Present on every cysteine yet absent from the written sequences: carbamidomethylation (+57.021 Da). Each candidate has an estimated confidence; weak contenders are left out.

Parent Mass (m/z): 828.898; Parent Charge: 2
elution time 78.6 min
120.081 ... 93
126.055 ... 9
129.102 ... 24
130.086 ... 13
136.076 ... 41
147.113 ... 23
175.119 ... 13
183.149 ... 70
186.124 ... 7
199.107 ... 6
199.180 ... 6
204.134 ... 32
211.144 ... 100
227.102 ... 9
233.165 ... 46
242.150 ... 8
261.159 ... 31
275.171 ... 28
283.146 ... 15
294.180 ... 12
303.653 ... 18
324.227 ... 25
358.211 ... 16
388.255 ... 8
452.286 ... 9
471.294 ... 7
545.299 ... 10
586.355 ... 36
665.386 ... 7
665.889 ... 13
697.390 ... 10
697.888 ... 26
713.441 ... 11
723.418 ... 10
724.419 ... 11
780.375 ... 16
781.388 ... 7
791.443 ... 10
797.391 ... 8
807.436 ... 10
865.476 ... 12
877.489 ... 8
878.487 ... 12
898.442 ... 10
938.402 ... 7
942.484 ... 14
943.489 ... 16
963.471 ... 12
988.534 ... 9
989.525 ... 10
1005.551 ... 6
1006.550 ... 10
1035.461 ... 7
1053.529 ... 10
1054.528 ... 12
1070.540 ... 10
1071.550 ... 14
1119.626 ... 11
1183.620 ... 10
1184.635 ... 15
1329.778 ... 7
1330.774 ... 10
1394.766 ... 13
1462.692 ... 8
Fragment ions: y1 (147.113), y2 (294.180), y8 (963.471), y12 (1462.692), y13++ (780.375), b9 (1035.461), y1-H2O (129.102), y1-NH3 (130.086), imm F (120.081)
Top candidate: PPPELCPEDINTFK
Confidence: moderate
Neutral mass: 1655.781 Da

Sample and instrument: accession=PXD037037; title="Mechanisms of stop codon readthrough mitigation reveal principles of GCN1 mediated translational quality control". Organisms in this study: Caenorhabditis elegans and Homo sapiens. Protein cleavage by trypsin. Fragmentation was carried out by HCD, with Q Exactive HF as the instrument.